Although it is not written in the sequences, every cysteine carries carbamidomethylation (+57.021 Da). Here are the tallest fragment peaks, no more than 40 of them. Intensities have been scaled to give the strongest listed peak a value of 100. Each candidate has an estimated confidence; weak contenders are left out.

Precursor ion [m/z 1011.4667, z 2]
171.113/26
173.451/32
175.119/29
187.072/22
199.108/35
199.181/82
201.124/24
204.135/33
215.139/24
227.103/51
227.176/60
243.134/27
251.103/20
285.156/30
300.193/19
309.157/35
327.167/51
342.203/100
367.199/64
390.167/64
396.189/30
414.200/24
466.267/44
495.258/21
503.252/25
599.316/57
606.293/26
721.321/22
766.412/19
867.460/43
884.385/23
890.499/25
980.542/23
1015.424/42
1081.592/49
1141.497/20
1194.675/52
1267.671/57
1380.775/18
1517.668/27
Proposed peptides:
1. LLDYPEYIMYDNDVMK: probable, 90%
Modifications: none
Chemical formula: C92H136N18O29S2
Calculated monoisotopic mass: 2020.9162 Da
Explained intensity: 32%
Cleavages seen: 7 of 15
Source protein: Bifunctional glycosyltransferase/methyltransferase (trmB, Q8R6G8)
Location: 436-451
Neutral mass: 2020.919 Da
Residues whose order the peaks leave open: P5-I8, N12-K16
Identified fragments:
342.203 → b3
199.181 → a2
390.167 → internal YPE
227.176 → b2
1015.424 → y8
1517.668 → y12
606.293 → y5
503.252 → internal PEYI
884.385 → y7
721.321 → y6
Probable second peptide in the scan: DAEPTQSVLTITSNVVYGK, charge 2, m/z 1011.53; its peaks: b2 187.072, y2 204.135, y3 367.199, y4 466.267, y7 766.412, y8 867.460, y9 980.542, y10 1081.592, y11 1194.675, y13 1380.775

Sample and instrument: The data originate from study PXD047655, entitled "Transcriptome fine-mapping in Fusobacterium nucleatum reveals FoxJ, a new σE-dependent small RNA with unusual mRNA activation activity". Organism of origin: Fusobacterium nucleatum subsp. nucleatum ATCC 23726. Proteins were cut into peptides with trypsin. Precursors were fragmented using HCD; instrument: Orbitrap Fusion.